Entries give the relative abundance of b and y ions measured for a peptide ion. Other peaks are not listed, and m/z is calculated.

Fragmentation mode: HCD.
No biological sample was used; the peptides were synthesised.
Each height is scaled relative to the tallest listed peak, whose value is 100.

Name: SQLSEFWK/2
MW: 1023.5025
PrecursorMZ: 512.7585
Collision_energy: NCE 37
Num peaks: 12
147.113 22 y1
216.098 100 b2
329.182 4 b3
333.192 71 y2
348.671 1 y5++
405.213 1 y6++
416.214 1 b4
480.261 32 y3
609.303 9 y4
696.335 35 y5
809.419 33 y6
937.478 1 y7

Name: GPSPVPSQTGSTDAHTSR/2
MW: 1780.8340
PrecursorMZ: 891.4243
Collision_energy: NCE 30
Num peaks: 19
155.081 7 b2
242.114 18 b3
262.151 3 y2
339.166 14 b4
363.199 7 y3
438.235 33 b5
500.258 4 y4
571.295 27 y5
624.284 6 y12++
672.811 72 y13++
770.871 25 y15++
787.369 3 y7
814.387 2 y16++
931.423 18 y9
1032.470 20 y10
1160.529 7 y11
1247.561 8 y12
1344.614 100 y13
1443.682 3 y14

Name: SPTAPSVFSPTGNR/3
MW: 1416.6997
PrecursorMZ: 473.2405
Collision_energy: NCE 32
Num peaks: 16
175.119 75 y1
185.092 76 b2
272.646 20 y5++
286.140 15 b3
289.162 12 y2
316.162 8 y6++
346.183 34 y3
357.177 50 b4
447.231 37 y4
454.230 17 b5
541.262 50 b6
544.284 100 y5
631.316 56 y6
640.330 77 b7
778.384 24 y7
787.398 16 b8

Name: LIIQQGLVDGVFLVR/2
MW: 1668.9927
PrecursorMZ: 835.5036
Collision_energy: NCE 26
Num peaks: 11
227.175 96 b2
534.340 21 y4
596.377 21 b5
690.430 43 y6
722.420 16 y13++
805.457 75 y7
904.525 56 y8
1017.609 26 y9
1074.631 100 y10
1202.689 68 y11
1330.748 23 y12

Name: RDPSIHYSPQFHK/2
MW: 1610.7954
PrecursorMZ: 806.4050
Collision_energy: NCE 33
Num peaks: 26
147.113 10 y1
272.135 100 b2
284.172 71 y2
353.685 10 b6++
431.240 23 y3
435.217 7 b7++
456.220 8 b4
478.733 26 b8++
527.259 5 b9++
569.304 27 b5
591.289 56 b10++
656.352 48 y5
664.823 31 b11++
670.841 6 y11++
706.363 32 b6
733.352 31 b12++
743.383 22 y6
869.426 36 b7
906.447 18 y7
956.458 43 b8
1043.506 18 y8
1156.590 4 y9
1181.570 30 b10
1243.622 4 y10
1328.638 54 b11
1340.675 31 y11

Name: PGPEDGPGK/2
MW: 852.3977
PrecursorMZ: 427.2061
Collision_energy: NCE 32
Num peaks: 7
147.113 72 y1
155.081 46 b2
350.169 54 y7++
358.208 54 y4
473.235 14 y5
699.331 26 y7
756.352 100 y8

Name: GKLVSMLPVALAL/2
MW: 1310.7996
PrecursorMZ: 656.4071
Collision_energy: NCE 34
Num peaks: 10
132.102 67 y1
186.124 16 b2
203.139 66 y2
398.276 14 b4
413.746 30 b8++
616.349 17 b6
729.433 56 b7
925.554 29 b9
996.591 100 b10
1109.675 24 b11

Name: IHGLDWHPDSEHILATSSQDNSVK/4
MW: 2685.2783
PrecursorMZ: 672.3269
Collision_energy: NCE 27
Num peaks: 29
147.113 8 y1
251.150 49 b2
430.214 14 b7++
447.256 9 y4
475.550 57 b12+++
483.230 4 y9++
513.244 41 b13+++
536.283 29 b5
550.939 34 b14+++
562.283 8 y5
574.618 25 b15+++
575.291 21 y11++
608.301 7 b16+++
609.962 3 y17+++
644.291 57 b11++
666.322 8 b18+++
690.342 9 y6
712.821 100 b12++
717.675 14 y19+++
747.350 3 b20+++
769.363 22 b13++
777.374 28 y7
812.719 27 y22+++
859.421 7 b7
864.406 36 y8
914.440 36 y17++
965.453 52 y9
1036.491 69 y10
1149.575 34 y11

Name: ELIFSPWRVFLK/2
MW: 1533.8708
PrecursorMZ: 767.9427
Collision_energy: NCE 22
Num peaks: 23
147.113 79 y1
243.134 92 b2
260.197 64 y2
356.218 74 b3
407.265 20 y3
503.286 17 b4
506.334 7 y4
516.803 16 y8++
564.814 14 b9++
590.337 87 y9++
638.348 31 b10++
646.879 95 y10++
662.435 6 y5
694.890 37 b11++
703.421 60 y11++
945.567 100 y7
1029.552 7 b8
1032.599 68 y8
1128.620 24 b9
1179.667 69 y9
1275.688 50 b10
1292.751 13 y10
1388.772 57 b11

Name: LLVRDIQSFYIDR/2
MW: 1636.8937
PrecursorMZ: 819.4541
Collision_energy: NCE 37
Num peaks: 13
175.119 100 y1
227.175 32 b2
290.146 11 y2
597.372 13 b5
800.394 11 y6
838.515 5 b7
925.547 12 b8
928.452 10 y7
1041.536 16 y8
1072.615 11 b9
1156.563 19 y9
1235.678 12 b10
1463.789 23 b12

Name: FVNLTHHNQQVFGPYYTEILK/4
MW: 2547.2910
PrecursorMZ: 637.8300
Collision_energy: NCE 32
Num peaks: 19
147.113 50 y1
187.144 11 y3++
247.144 34 b2
260.197 20 y2
373.281 15 y3
407.204 12 b10+++
502.324 15 y4
513.779 33 y8++
546.273 25 b9++
603.371 41 y5
610.302 100 b10++
615.824 14 y10++
659.836 62 b11++
733.370 25 b12++
761.881 47 b13++
766.435 57 y6
850.438 13 y14++
929.498 38 y7
1083.572 15 y9

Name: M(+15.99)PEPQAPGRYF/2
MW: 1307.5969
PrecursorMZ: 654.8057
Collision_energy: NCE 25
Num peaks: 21
166.086 3 y1
245.095 29 b2
320.166 1 y5++
329.150 1 y2
374.138 43 b3
468.240 22 y8++
485.251 1 y3
490.735 3 b9++
532.762 4 y9++
542.272 2 y4
572.266 7 b10++
581.288 7 y10++
599.249 4 b5
639.325 50 y5
670.286 11 b6
710.362 18 y6
838.421 3 y7
935.473 100 y8
980.462 1 b9
1064.516 9 y9
1161.569 4 y10